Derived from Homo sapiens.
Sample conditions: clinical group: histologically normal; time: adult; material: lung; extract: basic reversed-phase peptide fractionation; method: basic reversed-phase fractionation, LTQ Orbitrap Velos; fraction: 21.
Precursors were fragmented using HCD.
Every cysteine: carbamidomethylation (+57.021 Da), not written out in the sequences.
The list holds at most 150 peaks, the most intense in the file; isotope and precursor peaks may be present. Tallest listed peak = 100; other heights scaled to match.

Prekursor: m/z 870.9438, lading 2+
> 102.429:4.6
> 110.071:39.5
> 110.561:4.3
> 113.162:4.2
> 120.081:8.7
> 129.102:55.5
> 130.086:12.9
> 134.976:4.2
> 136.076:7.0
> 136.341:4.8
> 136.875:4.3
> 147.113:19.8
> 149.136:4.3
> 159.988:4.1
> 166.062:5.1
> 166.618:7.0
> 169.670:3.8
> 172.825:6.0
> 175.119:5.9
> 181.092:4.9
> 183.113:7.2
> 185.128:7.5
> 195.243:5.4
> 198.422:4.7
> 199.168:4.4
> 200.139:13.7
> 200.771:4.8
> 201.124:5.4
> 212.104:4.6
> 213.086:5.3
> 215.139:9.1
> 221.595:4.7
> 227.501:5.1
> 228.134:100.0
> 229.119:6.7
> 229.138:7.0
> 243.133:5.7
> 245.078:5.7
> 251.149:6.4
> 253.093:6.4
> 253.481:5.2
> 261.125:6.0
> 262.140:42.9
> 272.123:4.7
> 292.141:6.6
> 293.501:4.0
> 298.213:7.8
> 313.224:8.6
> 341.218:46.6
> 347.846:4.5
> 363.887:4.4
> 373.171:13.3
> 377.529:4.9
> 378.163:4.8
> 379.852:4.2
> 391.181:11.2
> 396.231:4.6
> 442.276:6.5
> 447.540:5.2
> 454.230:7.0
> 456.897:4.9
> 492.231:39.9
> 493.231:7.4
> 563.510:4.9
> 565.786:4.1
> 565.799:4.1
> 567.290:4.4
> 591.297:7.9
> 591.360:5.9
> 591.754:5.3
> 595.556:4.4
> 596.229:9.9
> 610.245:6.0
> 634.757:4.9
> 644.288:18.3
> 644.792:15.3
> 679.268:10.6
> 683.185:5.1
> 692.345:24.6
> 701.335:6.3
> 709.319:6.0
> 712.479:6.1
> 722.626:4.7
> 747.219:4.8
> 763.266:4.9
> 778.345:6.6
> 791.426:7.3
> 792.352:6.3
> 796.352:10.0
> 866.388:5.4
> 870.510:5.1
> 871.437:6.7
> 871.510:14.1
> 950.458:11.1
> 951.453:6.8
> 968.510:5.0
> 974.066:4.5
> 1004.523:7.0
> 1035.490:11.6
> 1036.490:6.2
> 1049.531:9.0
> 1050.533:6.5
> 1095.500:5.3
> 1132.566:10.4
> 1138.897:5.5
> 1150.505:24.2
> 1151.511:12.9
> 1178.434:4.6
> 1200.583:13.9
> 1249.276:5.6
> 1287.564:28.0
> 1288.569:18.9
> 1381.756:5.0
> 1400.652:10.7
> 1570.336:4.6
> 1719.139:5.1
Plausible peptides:
1) [+43.0058]-ALILHDDEVTVTEDK (confidence 0.99)
Formula: C74H121N19O29
Monoisotopic mass: 1739.8578 Da
Matched intensity: 60%
Organism: Homo sapiens
Fragment ions: y1 147.113, y2 262.140, y3 391.181, y4 492.231, y5 591.297, y6 692.345, y9 1035.490, y10 1150.505, y11 1287.564, y11^2 644.288, y12 1400.652, b2 228.134, b3 341.218, b5 591.360, b8 950.458, b9 1049.531, y1-H2O 129.102, y1-NH3 130.086, y3-H2O 373.171, b10-H2O 1132.566, a2 200.139, a3 313.224, internal-VT-H2O 183.113, internal-VT 201.124, internal-EV 229.119, internal-DE 245.078, internal-LH 251.149, internal-HD 253.093, imm. H 110.071, b2 13C 229.138, y4 13C 493.231, y11^2 13C 644.792, b8 13C 951.453, y9 13C 1036.490, b9 13C 1050.533, y10 13C 1151.511, y11 13C 1288.569